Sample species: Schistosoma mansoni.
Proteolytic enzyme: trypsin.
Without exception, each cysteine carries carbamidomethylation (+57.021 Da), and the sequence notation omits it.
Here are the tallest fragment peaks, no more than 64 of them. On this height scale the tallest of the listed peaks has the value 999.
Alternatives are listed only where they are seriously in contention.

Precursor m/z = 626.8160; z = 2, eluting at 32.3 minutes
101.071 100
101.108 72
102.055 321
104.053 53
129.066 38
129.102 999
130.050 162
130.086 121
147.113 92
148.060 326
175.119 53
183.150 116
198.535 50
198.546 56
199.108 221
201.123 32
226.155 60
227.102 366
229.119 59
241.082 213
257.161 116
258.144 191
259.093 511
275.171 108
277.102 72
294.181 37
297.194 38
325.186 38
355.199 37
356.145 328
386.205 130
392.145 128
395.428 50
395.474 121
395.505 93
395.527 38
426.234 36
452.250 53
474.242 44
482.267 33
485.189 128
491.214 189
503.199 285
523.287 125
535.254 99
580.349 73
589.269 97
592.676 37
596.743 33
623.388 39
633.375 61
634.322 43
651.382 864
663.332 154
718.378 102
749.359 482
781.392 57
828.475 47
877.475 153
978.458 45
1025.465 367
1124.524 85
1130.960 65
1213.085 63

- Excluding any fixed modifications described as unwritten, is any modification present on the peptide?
  Modifications to report: none.

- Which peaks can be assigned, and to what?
  147.113 -> y1, 275.171 -> y2, 535.254 -> y4, 634.322 -> y5, 781.392 -> y6, 1025.465 -> y8, 1124.524 -> y9, 718.378 -> b6, 978.458 -> b8, 129.102 -> y1-H2O, 130.086 -> y1-NH3, 257.161 -> y2-H2O, 258.144 -> y2-NH3, 386.205 -> y3-H2O, 325.186 -> b3-H2O, 101.108 -> a1, 101.071 -> immonium Q, 102.055 -> immonium E, 104.053 -> immonium M

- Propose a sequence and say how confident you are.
  KVDEFVMEQK
ID confidence: very high, 99%